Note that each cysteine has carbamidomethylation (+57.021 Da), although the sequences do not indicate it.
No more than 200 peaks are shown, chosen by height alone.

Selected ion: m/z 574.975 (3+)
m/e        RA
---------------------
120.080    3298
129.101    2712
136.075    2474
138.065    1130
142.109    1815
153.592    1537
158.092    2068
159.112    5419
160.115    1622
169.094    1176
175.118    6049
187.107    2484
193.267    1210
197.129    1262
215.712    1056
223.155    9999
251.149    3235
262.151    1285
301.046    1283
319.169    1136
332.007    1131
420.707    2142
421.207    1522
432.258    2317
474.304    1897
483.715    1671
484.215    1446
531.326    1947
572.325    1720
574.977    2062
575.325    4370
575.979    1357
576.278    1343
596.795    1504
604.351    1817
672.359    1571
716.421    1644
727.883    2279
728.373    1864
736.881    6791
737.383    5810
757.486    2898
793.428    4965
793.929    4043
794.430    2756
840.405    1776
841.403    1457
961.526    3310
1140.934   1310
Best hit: HIEAERDDLLVIGSR - 0.99
Modifications: none | Chemical formula: C73H123N23O25 | Calculated monoisotopic mass: 1721.9060 Da | Share of listed intensity explained: 56% | Source protein: Putative Universal stress protein (NITMOv2_3861, A0A0K2GH07) | Protein positions: 254-268 | Measured neutral mass: 1721.903 Da
Peak annotations: 223.16 (a2); 736.88 (y13(2+)); 175.12 (y1); 737.38 (y13(2+) 13C); 793.43 (y14(2+)); 793.93 (y14(2+) 13C); 251.15 (b2); 757.49 (y7); 794.43 (y14(2+) 13C2); 432.26 (y4); 727.88 (y13-H2O(2+)); 158.09 (y1-NH3); 574.98 (parent(3+)); 531.33 (y5); 728.37 (y13-NH3(2+)); 572.33 (y10(2+)); 483.72 (b8(2+)); 672.36 (y12(2+)); 596.80 (b10(2+)); 484.22 (b8(2+) 13C); 262.15 (y2); 319.17 (y3)

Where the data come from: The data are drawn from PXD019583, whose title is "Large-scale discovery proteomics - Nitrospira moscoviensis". The sample under study is from Nitrospira moscoviensis. Conditions of this sample: run type: fraction series; strain: M-1; genome: NZ_CP011801.1; material: cells; medium: NOB mineral salts medium with nitrite; setting: membrane bioreactor, steady state; extract: soluble protein fraction, high pH reversed-phase fractionated; fraction: high pH fraction 8. Proteins were cut into peptides with trypsin. Data acquired on Q Exactive.